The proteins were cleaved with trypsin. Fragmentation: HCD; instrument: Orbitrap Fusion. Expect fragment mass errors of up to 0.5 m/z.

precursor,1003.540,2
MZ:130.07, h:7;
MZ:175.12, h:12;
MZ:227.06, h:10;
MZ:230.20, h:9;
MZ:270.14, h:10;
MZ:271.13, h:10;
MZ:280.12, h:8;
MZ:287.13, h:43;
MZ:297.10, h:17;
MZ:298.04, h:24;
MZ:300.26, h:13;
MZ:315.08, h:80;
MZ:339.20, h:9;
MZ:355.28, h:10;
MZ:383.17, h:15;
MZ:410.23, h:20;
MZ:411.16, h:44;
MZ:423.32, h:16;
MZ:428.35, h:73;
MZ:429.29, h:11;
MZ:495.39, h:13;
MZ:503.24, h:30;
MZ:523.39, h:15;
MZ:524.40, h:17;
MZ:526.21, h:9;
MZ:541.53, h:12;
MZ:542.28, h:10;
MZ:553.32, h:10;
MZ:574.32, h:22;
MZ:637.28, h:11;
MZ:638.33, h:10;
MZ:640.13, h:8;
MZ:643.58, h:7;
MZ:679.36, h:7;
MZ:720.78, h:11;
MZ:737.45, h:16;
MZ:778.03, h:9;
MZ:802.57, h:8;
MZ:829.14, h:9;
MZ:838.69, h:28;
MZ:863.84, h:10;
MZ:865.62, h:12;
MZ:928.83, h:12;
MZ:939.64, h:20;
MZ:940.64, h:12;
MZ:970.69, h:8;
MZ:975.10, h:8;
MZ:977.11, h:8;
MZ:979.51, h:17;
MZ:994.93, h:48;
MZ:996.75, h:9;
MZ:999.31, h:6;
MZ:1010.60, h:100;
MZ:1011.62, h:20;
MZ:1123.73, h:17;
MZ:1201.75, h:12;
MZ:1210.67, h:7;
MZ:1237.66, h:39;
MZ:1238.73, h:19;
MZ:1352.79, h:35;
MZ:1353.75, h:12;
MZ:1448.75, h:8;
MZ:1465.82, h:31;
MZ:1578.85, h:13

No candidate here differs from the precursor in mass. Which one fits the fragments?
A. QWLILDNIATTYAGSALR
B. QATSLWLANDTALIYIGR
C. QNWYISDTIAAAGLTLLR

The answer is A, QWLILDNIATTYAGSALR.

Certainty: firm, 99%
Labelled peaks: 175.12: y1; 270.14: y2-18; 287.13: a2; 297.10: b2-18; 298.04: b2-17; 315.08: b2; 410.23: b3-18; 411.16: b3-17; 428.35: b3; 429.29: b3 isotope; 503.24: y5; 523.39: b4-18; 524.40: b4-17; 541.53: b4; 574.32: y6; 637.28: b5-17; 737.45: y7; 838.69: y8; 865.62: b7-18; 939.64: y9; 940.64: y9 isotope; 979.51: b8-17; 994.93: precursor-18(2+); 996.75: b8; 1010.60: y10; 1011.62: y10 isotope; 1123.73: y11; 1237.66: y12; 1238.73: y12 isotope; 1352.79: y13; 1353.75: y13 isotope; 1448.75: y14-17; 1465.82: y14; 1578.85: y15